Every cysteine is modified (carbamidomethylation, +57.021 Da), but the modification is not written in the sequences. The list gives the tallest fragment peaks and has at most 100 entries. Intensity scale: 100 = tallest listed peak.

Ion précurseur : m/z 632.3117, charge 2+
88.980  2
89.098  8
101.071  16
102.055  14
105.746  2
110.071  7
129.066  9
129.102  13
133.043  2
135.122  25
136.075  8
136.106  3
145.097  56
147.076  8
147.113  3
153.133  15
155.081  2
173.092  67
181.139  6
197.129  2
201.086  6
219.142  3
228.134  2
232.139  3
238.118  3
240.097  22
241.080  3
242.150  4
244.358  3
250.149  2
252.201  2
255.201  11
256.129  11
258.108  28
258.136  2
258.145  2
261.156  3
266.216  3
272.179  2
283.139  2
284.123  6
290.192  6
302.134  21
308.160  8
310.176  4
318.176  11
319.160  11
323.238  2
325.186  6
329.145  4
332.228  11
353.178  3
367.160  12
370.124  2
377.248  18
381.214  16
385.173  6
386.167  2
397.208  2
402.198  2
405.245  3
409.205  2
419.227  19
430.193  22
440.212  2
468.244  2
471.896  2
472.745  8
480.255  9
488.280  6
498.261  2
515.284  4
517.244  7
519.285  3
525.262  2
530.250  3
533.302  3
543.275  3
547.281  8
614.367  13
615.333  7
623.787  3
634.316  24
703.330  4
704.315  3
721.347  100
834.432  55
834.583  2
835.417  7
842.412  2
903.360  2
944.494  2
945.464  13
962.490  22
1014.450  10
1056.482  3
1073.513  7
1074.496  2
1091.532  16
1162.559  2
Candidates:
1. TAEQISSQTGNK 0.99
Formula: C50H86N16O22 | Mass error: -1.1 ppm | Bonds covered: 11 of 11 | From protein: 2,4-dienoyl-CoA reductase [(3E)-enoyl-CoA-producing], mitochondrial (DECR1, Q16698) | Protein positions: 99-110 | Protein's organism: Homo sapiens
Assigned peaks:
m/z 101.07: Q immonium
m/z 102.06: E immonium
m/z 129.10: y1-H2O
m/z 145.10: a2
m/z 147.11: y1
m/z 155.08: b2-H2O
m/z 173.09: b2
m/z 201.09: internal-AE
m/z 240.10: internal-EQ-H2O
m/z 242.15: internal-QI
m/z 258.11: internal-EQ
m/z 261.16: y2
m/z 284.12: b3-H2O
m/z 302.13: b3
m/z 318.18: y3
m/z 329.15: internal-AEQ
m/z 402.20: y4-NH3
m/z 409.21: y8-NH3^2+
m/z 419.23: y4
m/z 430.19: b4
m/z 472.75: y9-H2O^2+
m/z 515.28: a5
m/z 525.26: b5-H2O
m/z 530.25: y5-NH3
m/z 543.28: b5
m/z 547.28: y5
m/z 634.32: y6
m/z 703.33: y7-H2O
m/z 704.32: y7-NH3
m/z 721.35: y7
m/z 834.43: y8
m/z 945.46: y9-NH3
m/z 962.49: y9
m/z 1073.51: y10-H2O
m/z 1074.50: y10-NH3
m/z 1091.53: y10
m/z 1162.56: y11

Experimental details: The sample comes from Homo sapiens. Peptide fragmentation: HCD.